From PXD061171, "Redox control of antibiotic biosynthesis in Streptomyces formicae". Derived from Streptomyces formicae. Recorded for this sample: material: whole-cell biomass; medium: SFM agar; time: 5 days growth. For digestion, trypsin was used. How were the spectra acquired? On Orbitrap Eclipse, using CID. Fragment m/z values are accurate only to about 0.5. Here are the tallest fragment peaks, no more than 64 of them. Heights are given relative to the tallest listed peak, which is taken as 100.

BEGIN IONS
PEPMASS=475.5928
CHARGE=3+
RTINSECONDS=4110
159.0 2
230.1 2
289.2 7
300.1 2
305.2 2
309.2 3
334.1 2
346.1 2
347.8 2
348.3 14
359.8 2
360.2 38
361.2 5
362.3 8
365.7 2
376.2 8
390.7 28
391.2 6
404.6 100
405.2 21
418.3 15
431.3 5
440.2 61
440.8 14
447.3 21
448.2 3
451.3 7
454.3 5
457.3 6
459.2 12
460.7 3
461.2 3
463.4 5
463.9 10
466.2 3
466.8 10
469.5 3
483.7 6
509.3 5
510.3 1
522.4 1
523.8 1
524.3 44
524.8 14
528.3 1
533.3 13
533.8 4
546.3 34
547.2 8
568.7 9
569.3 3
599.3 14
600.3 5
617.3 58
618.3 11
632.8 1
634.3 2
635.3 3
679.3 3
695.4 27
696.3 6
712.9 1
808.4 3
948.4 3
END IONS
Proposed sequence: [+304.2071]-GM[+15.9949]WLASVANR (0.99)
Modified residues: a TMTpro tag on the N-terminus and oxidation on M2; Molecular formula: C56[13C]7H102N16[15N]2O17S; Monoisotopic mass: 1423.7567 Da; Bond coverage: 8 of 9; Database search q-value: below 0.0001; Precursor neutral mass: 1423.757 Da; Order taken from the database: N9-R10
Ion assignments: {"404.6": "b4^2+", "440.2": "b5^2+", "617.3": "y6", "524.3": "b7-H2O^2+", "360.2": "y3", "546.3": "y5", "695.4": "b3", "348.3": "b3^2+", "599.3": "y6-H2O", "533.3": "b7^2+", "459.2": "y4", "618.3": "y6 isotope", "568.7": "b8^2+", "547.2": "y5 isotope", "362.3": "b1", "289.2": "y2", "696.3": "b3 isotope", "483.7": "b6^2+", "509.3": "b2", "361.2": "y3 isotope", "431.3": "b5-H2O^2+", "309.2": "y6^2+", "808.4": "b4", "365.7": "y7^2+", "510.3": "b2 isotope"}